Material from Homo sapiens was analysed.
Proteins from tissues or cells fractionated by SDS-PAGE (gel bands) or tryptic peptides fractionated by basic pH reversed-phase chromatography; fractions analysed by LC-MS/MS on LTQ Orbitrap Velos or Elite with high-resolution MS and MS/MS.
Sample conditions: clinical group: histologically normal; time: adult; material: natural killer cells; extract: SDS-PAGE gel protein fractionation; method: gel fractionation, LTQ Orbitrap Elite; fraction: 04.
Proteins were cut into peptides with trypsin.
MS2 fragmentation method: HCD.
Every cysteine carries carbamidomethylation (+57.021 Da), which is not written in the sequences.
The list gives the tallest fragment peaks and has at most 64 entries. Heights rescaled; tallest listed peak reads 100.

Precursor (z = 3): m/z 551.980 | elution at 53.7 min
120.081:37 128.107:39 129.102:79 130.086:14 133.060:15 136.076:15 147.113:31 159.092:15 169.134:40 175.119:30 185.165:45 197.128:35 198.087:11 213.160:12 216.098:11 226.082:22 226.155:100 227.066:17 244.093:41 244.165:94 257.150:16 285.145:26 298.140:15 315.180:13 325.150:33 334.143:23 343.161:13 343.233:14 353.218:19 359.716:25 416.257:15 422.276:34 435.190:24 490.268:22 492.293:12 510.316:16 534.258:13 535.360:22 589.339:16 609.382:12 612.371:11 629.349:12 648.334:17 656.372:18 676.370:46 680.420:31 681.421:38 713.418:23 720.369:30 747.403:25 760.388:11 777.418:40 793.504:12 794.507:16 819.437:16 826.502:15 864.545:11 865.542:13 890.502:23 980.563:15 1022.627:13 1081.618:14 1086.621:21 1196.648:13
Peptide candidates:
1) QDVPKPVLTSVM[+15.9949]VPK, confident, 99%
Molecular formula: C74H128N18O22S
Share of listed intensity explained: 55%
Bonds covered: 11 of 14
From protein: Death-inducer obliterator 1 (DIDO1, Q9BTC0)
Position in protein: 996-1010
Order not shown by the fragments: Q1-D2, P4-K5, P6-V7
Ions assigned:
147.113 → y1 +K
244.165 → y2 +P
343.233 → y3 +V
490.268 → y4 +M[+15.9949]
589.339 → y5 +V
676.370 → y6 +S
777.418 → y7 +T
890.502 → y8 +L
1086.621 → y10 +PV
244.093 → b2 +QD
343.161 → b3 +V
129.102 → y1-H2O
130.086 → y1-NH3
226.155 → y2-H2O
612.371 → y6-CH4SO
713.418 → y7-CH4SO
760.388 → y7-NH3
826.502 → y8-CH4SO
1022.627 → y10-CH4SO
226.082 → b2-H2O
227.066 → b2-NH3
325.150 → b3-H2O
648.334 → b6-NH3
747.403 → b7-NH3
216.098 → a2
334.143 → int SVM[+15.9949]
422.276 → int VPKP
435.190 → int TSVM[+15.9949]
535.360 → int PKPVL
Further peaks fit a co-eluting peptide: VLDQDTDAIAVHVVR, charge 3, m/z 550.97; its peaks: y1 175.119, b2 213.160, y4 510.316, y5 609.382, y6 680.420, y7 793.504, y8 864.545